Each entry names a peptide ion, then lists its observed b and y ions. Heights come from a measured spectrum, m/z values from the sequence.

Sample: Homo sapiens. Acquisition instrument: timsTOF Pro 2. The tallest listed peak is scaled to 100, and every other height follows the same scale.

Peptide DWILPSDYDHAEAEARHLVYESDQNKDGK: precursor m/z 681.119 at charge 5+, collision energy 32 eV
204.13 22 y2
302.11 100 b2
319.16 22 y3
345.18 39 y6(2+)
415.20 29 b3
446.21 33 y8(2+)
447.26 26 y4
510.73 32 y9(2+)
528.28 12 b4
561.30 19 y5
592.26 42 y10(2+)
641.80 32 y11(2+)
657.29 22 b11(2+)
689.36 25 y6
804.38 31 y7
827.39 45 b7
880.44 24 y15(2+)
891.42 17 y8
980.48 26 y17(2+)
990.46 13 b8
1020.46 22 y9
1080.52 8 y19(2+)
1183.52 15 y10

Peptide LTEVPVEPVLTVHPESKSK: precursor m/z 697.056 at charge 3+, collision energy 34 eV
344.18 55 b3
406.72 44 y7(2+)
443.25 56 b4
540.30 39 b5
578.31 87 y5
661.38 75 y12(2+)
675.37 54 y6
707.90 69 b13(2+)
725.90 6 y13(2+)
812.43 49 y7
823.96 100 y15(2+)
873.49 40 y16(2+)
1012.54 25 y9
1321.75 32 y12

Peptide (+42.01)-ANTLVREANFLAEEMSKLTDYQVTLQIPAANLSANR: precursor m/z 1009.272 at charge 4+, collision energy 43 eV
442.23 48 b4
541.30 63 b5
736.38 73 b13(2+)
816.43 83 y8
913.48 51 y9
1011.52 58 b9
1044.56 93 y19(2+)
1081.05 100 b19(2+)
1282.16 57 y23(2+)
1342.71 45 b12
1368.76 44 y13
1680.86 19 b30(2+)

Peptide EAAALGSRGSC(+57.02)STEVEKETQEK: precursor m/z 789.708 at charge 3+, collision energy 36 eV
272.12 40 b3
276.16 35 y2
343.16 64 b4
381.70 69 y6(2+)
450.73 47 b10(2+)
456.25 32 b5
495.76 64 y8(2+)
505.26 39 y4
600.30 32 b7
610.80 50 y10(2+)
624.79 51 b13(2+)
634.30 29 y5
654.32 57 y11(2+)
689.31 37 b14(2+)
734.34 50 y12(2+)
738.84 25 b15(2+)
756.40 22 b8
762.40 32 y6
777.85 37 y13(2+)
803.36 56 b16(2+)
806.36 50 y14(2+)
813.42 29 b9
867.41 53 b17(2+)
891.44 34 y7
927.93 69 y16(2+)
931.93 40 b18(2+)
956.44 100 y17(2+)
990.51 36 y8
1012.98 91 y18(2+)
1046.48 37 b20(2+)
1048.50 46 y19(2+)
1060.48 42 b11
1084.02 46 y20(2+)
1111.01 49 b21(2+)
1119.54 26 y21(2+)
1119.55 26 y9
1147.52 15 b12
1220.60 10 y10
1248.56 26 b13
1307.63 34 y11
1377.61 30 b14

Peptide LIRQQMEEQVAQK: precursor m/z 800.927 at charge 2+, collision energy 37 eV
275.17 100 y2
383.28 84 b3
639.39 58 b5
702.38 87 y6
770.43 48 b6
1028.52 65 b8
1156.58 47 b9
1255.65 26 b10
1326.68 31 b11

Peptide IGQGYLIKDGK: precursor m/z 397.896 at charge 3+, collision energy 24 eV
204.13 59 y2
319.16 34 y3
447.26 86 y4
447.26 80 y8(2+)
511.29 68 y9(2+)
519.26 43 b5
539.80 74 y10(2+)
560.34 31 y5
673.42 42 y6
836.49 59 y7
893.51 100 y8

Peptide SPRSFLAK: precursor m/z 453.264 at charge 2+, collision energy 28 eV
218.15 50 y2
331.23 27 y3
478.30 14 y4
565.33 29 y5
575.29 55 b5
688.38 100 b6
759.41 33 b7

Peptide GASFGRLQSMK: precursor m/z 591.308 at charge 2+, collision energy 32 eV
493.24 39 y4
606.33 100 y5
689.37 63 b7
762.43 69 y6
817.43 19 b8
819.45 37 y7
904.46 17 b9
1035.50 42 b10
1053.55 7 y9

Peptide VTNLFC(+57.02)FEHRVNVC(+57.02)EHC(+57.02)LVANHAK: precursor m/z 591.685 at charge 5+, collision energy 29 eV
218.15 52 y2
355.21 67 y3
456.74 59 y8(2+)
469.25 71 y4
540.29 81 y5
639.36 41 y6
652.81 74 b10(2+)
719.34 88 y12(2+)
735.35 75 b6
752.44 31 y7
759.37 71 b12(2+)
776.36 63 y13(2+)
825.90 63 y14(2+)
912.47 6 y8
972.48 100 y16(2+)
1190.55 57 y19(2+)